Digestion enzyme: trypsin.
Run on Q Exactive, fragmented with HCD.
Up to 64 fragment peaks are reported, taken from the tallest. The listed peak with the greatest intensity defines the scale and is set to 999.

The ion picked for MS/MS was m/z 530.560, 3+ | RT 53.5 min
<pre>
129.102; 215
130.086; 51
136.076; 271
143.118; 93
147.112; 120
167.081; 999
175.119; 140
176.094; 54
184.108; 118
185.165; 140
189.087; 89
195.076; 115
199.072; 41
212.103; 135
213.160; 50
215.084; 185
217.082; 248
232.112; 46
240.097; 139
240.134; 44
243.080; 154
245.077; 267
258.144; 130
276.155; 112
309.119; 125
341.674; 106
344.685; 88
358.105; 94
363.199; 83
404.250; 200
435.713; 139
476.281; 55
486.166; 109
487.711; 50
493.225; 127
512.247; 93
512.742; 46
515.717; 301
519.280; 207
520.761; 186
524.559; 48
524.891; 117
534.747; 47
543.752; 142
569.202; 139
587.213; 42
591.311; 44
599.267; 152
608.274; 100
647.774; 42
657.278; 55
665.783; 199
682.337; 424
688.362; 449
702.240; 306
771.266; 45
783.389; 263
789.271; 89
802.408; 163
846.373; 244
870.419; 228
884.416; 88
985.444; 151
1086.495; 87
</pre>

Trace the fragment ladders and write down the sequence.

The precursor ion (m/z 530.560, charge 3+) has a neutral mass of 1588.658 Da.

y-ion ladder, read starting at the C-terminus, from H2O plus a proton (19.018):
y1 147.112: +128.094 = K
y2 276.155: +129.043 = E
y3 404.250: +128.095 = K
y4 519.280: +115.030 = D
y5 682.337: +163.057 = Y
y6 783.389: +101.052 = T
y7 870.419: +87.030 = S
y8 985.444: +115.025 = D
y9 1086.495: +101.051 = T
Mass difference, last y ion to MH+: 503.17 = a gap, left open

So far the sequence reads (503.17 Da)TDSTYDKEK, with masses in place of the unread parts.

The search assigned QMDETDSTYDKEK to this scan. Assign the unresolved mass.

QMDE accounts for the 503.17 gap (calc. 503.169).
Peptide mass: 1588.656 Da (calculated).

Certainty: secure
Labelled peaks: 147.11: y1; 276.16: y2; 404.25: y3; 519.28: y4; 682.34: y5; 341.67: y5^2+; 783.39: y6; 870.42: y7; 435.71: y7^2+; 985.44: y8; 493.23: y8^2+; 1086.50: y9; 543.75: y9^2+; 608.27: y10^2+; 665.78: y11^2+; 129.10: y1-H2O; 130.09: y1-NH3; 258.14: y2-H2O; 534.75: y9-H2O^2+; 599.27: y10-H2O^2+; 657.28: y11-NH3^2+; 243.08: b2-NH3; 358.11: b3-NH3; 486.17: b4-H2O; 587.21: b5-H2O; 702.24: b6-H2O; 789.27: b7-H2O; 232.11: a2; 524.56: p-H2O^3+; 189.09: int. ST; 199.07: int. TD-H2O; 217.08: int. TD; 245.08: int. DE; 136.08: immonium Y